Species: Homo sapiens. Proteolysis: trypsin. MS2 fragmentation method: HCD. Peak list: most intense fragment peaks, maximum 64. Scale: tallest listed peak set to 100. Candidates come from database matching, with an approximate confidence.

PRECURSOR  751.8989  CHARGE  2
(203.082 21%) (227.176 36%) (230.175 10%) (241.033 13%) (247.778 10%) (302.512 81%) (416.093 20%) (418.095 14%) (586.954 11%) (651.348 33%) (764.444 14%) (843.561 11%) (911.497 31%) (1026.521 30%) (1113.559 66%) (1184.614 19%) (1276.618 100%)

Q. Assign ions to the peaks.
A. 1276.62 -> y10, 1113.56 -> y9, 227.18 -> b2, 651.35 -> y5, 911.50 -> y7, 1026.52 -> y8, 764.44 -> y6

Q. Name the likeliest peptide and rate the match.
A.
#1 LLYSDFLTFLDR (prob. 0.99)